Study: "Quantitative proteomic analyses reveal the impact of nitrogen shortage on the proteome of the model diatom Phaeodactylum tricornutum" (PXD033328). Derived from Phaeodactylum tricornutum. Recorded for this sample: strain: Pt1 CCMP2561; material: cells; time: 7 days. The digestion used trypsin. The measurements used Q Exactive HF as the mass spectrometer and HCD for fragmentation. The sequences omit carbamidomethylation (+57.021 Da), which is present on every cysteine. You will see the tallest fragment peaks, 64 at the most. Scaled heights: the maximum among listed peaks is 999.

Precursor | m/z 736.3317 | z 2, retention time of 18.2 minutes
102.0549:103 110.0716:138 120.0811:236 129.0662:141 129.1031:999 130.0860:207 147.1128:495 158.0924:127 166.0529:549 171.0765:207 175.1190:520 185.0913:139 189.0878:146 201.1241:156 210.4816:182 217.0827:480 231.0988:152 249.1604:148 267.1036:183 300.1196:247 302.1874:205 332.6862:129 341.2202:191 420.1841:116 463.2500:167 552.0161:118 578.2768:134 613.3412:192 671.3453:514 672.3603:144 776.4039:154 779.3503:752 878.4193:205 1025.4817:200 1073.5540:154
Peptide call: TDTEFVSNDTNTK (99%)
PTMs: none | Monoisotopic mass: 1470.6474 Da | Mass error: +1.0 ppm | Intensity explained: 49% | Bond coverage: 7 of 12 | From protein: FAD dependent oxidoreductase domain-containing protein (PTTT1_LOCUS19181, A0A8J9SUK9) | Residues: 27-39 | Measured neutral mass: 1470.649 Da
Annotated peaks:
y(1) +K	147.11
y(4) +TNT	463.25
y(5) +D	578.28
y(7) +SN	779.35
y(8) +V	878.42
y(9) +F	1025.48
b(2) +TD	217.08
y(1)-H2O	129.10
y(1)-NH3	130.09
b(3)-H2O	300.12
a(2)	189.09
immonium E	102.05
immonium F	120.08